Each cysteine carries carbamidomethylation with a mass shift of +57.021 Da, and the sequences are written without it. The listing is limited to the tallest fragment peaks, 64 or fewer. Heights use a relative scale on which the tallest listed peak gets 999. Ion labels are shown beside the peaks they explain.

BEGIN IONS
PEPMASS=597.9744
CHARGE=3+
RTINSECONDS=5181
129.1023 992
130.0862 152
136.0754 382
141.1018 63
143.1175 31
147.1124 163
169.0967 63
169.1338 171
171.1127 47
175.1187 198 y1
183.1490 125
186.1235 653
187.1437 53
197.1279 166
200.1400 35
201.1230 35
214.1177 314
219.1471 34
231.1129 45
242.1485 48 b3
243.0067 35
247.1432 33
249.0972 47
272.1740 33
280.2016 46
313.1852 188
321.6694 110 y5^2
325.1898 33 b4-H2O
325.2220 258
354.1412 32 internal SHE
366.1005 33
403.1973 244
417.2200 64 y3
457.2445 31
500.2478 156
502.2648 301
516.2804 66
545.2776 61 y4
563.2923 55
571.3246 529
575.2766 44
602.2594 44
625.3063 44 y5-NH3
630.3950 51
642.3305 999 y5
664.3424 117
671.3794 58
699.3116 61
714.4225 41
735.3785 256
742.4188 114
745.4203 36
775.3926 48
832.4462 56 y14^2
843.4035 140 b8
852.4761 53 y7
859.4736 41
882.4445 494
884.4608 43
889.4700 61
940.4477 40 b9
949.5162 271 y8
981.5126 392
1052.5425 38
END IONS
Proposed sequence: AGLTFSHEPPLPQNQR
Match probability: 0.99
Close rivals: none close
Elemental formula: C79H122N24O24 | Matched intensity: 22% | Bond coverage: 8 of 15 | Source protein: Protein MON2 homolog (Mon2, Q80TL7)

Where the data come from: The sample originates from Mus musculus. Sample details: material: whole brain lysate immunoprecipitate; treatment: anti-Gαo IP, GDP; dose: 100 µM nucleotide; extract: gel plug in-gel tryptic digest. Proteolytic enzyme: trypsin. Recorded on Q Exactive Plus.